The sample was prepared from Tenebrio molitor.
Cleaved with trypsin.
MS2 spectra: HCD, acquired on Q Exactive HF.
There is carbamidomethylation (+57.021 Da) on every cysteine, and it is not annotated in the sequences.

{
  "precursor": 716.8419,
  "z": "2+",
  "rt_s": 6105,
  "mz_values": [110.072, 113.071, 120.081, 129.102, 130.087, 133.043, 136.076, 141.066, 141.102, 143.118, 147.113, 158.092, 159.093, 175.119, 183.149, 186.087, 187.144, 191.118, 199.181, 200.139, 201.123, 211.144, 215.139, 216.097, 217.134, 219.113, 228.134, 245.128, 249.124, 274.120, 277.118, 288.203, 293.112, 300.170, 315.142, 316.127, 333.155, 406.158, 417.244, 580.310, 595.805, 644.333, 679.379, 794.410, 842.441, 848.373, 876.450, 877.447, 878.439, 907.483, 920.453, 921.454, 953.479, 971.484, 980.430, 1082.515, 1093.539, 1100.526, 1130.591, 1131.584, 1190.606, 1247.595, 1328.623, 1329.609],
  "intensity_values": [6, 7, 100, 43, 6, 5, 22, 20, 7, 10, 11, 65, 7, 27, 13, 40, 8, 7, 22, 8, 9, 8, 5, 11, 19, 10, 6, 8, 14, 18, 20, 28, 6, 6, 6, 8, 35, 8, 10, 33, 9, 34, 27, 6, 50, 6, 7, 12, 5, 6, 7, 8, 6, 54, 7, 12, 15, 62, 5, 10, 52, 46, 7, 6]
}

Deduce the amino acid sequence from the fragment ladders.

The uncharged mass of the precursor at m/z 716.8419 (2+) is 1431.669 Da.

y ladder (C-terminus first), start = water + proton (19.018):
y1 175.119: +156.101 = R
y2 288.203: +113.084 = L/I
y3 417.244: +129.041 = E
y4 580.310: +163.066 = Y
y5 679.379: +99.069 = V
y6 842.441: +163.062 = Y
y7 971.484: +129.043 = E
y8 1100.526: +129.042 = E
y9 1247.595: +147.069 = F
From the end of the y ladder to the whole peptide (MH+): 185.08 = a mass that would fit A + N, or G + Q

Here is the b series, read from the N-terminus and starting from a proton (1.007):
b2 186.087: +185.080 = a mass that would fit A + N, or G + Q
b3 333.155: +147.068 = F

These singly charged ions give only part of the sequence: [185.080]FEEYVYELR. I and L are not distinguished.

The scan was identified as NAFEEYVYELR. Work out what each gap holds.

Gap 185.080 -> NA (185.080)
Whole peptide: calculated 1431.667 Da, measured 1431.669.

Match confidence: 99%
Peaks accounted for:
175.119: y1
288.203: y2
417.244: y3
580.310: y4
679.379: y5
842.441: y6
971.484: y7
1100.526: y8
1247.595: y9
186.087: b2
333.155: b3
953.479: y7-H2O
1082.515: y8-H2O
315.142: b3-H2O
316.127: b3-NH3
158.092: a2
191.118: AF-CO internal
219.113: AF internal
249.124: FE-CO internal
277.118: FE internal
293.112: EY internal
406.158: FEE internal
120.081: immonium F
136.076: immonium Y